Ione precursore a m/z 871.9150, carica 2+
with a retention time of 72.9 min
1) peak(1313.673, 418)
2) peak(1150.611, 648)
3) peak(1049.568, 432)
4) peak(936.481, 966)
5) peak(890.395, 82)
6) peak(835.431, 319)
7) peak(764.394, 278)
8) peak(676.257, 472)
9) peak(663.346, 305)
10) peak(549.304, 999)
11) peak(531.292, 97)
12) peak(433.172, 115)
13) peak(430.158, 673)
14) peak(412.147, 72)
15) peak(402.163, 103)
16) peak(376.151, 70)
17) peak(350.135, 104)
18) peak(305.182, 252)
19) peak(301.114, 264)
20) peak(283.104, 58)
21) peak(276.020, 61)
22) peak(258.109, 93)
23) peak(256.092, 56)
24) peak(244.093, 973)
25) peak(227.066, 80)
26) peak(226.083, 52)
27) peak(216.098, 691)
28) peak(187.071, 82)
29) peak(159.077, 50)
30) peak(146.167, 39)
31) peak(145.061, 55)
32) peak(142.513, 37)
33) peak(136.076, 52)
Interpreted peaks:
305.182,y3 +GTK
549.304,y5 +PF
663.346,y6 +N
764.394,y7 +T
835.431,y8 +A
936.481,y9 +T
1049.568,y10 +I
1150.611,y11 +T
1313.673,y12 +Y
244.093,b2 +[+57.0215]-DA
301.114,b3 +G
430.158,b4 +E
531.292,y5-H2O
226.083,b2-H2O
283.104,b3-H2O
412.147,b4-H2O
676.257,b6-H2O
890.395,b8-H2O
145.061,a1
216.098,a2
402.163,a4
159.077,internal-GT
187.071,internal-GE
258.109,internal-AGE
350.135,internal-GEY
136.076,immonium Y
Likeliest peptide: [+57.0215]-DAGEYTITATNPFGTK
Estimated confidence: 0.55
Next best: D[+57.0215]AGEYTITATNPFGTK - 0.10; anything else - 0.35

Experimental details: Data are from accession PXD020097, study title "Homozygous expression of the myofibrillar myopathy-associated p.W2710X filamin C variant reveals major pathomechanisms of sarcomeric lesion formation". This one is from Mus musculus. Sample conditions: material: soleus muscle fiber sarcoplasm, laser-microdissected; extract: tryptic digest. Proteins were digested with trypsin. Instrument used: Q Exactive.